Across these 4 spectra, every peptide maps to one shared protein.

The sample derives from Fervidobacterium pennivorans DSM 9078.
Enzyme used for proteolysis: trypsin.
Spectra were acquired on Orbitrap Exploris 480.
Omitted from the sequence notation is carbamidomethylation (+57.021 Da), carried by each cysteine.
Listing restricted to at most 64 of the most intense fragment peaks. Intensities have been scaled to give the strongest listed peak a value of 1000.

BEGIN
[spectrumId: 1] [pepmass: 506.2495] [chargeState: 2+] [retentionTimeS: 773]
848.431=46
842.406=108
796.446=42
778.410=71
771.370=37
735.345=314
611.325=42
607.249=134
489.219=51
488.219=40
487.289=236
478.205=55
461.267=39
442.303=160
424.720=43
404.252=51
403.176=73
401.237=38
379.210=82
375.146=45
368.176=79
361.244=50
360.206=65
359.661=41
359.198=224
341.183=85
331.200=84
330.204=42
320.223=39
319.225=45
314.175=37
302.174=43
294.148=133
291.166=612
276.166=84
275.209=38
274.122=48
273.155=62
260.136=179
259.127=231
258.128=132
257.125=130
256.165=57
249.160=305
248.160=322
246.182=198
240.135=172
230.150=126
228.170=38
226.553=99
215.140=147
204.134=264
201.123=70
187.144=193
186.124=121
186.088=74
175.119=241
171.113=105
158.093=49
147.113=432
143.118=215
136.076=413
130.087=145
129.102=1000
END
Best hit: YIKENCGK, 0.99
Peak labels:
m/z 129.102: y1-H2O+
m/z 130.087: y1-NH3+
m/z 136.076: immonium Y
m/z 147.113: y1+
m/z 186.124: y2-H2O+
m/z 204.134: y2+
m/z 249.160: a2+
m/z 359.661: y6-NH3++
m/z 368.176: y6++
m/z 424.720: y7++
m/z 478.205: y4+
m/z 607.249: y5+
m/z 735.345: y6+
m/z 848.431: y7+

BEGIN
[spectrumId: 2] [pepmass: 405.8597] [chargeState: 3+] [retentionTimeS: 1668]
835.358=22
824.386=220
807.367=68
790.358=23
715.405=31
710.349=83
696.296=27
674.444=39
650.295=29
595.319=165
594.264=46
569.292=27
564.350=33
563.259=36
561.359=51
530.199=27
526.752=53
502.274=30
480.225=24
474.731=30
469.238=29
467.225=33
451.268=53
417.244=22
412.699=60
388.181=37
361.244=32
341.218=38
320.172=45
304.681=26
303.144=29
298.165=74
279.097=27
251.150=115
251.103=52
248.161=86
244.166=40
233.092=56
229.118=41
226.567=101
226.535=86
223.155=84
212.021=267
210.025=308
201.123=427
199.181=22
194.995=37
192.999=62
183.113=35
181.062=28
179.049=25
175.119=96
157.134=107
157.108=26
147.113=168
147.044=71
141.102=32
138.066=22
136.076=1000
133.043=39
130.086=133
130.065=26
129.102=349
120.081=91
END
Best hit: YDINDYREK, 0.99
Peak labels:
m/z 129.102: y1-H2O+
m/z 130.086: y1-NH3+
m/z 136.076: immonium Y
m/z 147.113: y1+
m/z 251.103: a2+
m/z 279.097: b2+
m/z 298.165: y4++
m/z 412.699: y6++
m/z 469.238: y7++
m/z 526.752: y8++
m/z 595.319: y4+
m/z 710.349: y5+
m/z 807.367: y6-NH3+
m/z 824.386: y6+
Another precursor seems to contribute: HLSLLTK (2+), giving y2+ 248.161, b2+ 251.150, y3+ 361.244, b4+ 451.268, y5+ 561.359, b5+ 564.350, y6+ 674.444

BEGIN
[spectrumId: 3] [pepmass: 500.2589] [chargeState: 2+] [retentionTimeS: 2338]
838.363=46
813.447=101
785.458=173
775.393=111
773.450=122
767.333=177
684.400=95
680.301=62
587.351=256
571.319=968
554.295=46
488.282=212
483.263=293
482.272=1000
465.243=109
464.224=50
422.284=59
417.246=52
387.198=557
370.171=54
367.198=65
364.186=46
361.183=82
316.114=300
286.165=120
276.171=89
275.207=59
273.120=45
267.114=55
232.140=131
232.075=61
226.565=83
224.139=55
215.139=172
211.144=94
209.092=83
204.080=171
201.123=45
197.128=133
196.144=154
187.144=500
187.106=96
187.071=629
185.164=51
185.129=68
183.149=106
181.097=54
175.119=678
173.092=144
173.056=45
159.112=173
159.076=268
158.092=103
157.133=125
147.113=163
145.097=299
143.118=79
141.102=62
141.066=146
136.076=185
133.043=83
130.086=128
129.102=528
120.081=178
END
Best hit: GEEIPLEGR, 0.99
Peak labels:
m/z 158.092: y1-NH3+
m/z 159.076: a2+
m/z 175.119: y1+
m/z 187.071: b2+
m/z 232.140: y2+
m/z 286.165: y5++
m/z 316.114: b3+
m/z 361.183: y3+
m/z 554.295: y5-NH3+
m/z 571.319: y5+
m/z 684.400: y6+
m/z 813.447: y7+

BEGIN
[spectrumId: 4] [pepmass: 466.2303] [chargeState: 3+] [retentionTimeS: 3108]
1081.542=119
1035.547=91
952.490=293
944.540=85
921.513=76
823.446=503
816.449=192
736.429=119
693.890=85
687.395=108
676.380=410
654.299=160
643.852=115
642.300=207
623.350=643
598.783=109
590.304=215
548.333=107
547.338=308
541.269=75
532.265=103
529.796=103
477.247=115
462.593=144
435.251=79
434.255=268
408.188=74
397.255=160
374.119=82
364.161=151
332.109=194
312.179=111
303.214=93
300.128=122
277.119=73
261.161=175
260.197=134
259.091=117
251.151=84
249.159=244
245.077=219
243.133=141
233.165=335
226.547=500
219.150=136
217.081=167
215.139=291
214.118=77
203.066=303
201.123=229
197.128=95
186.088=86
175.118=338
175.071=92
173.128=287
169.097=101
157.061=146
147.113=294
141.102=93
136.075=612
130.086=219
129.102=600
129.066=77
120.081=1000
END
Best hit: LSDEEFEIMKR, 0.99
Peak labels:
m/z 120.081: immonium F
m/z 173.128: a2+
m/z 175.118: y1+
m/z 201.123: b2+
m/z 303.214: y2+
m/z 332.109: internal-SDE
m/z 374.119: internal-DEE
m/z 434.255: y3+
m/z 532.265: y8-H2O++
m/z 541.269: y8++
m/z 547.338: y4+
m/z 598.783: y9++
m/z 642.300: y10++
m/z 676.380: y5+
m/z 823.446: y6+
m/z 952.490: y7+
m/z 1081.542: y8+
Another precursor seems to contribute: LFVNGQIPEHLK (3+), giving y1+ 147.113, y2+ 260.197, b2+ 261.161, y3+ 397.255, y5+ 623.350, y6+ 736.429, y8+ 921.513

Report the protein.
Response regulator containing a CheY-like receiver domain and an HD-GYP domain (Ferpe_1933, H9UEN9).

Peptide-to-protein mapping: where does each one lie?
YDINDYREK (120-128), LSDEEFEIMKR (352-362), GEEIPLEGR (404-412), YIKENCGK (441-448).

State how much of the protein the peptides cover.
Sequence coverage is 8% (37 of 477 residues).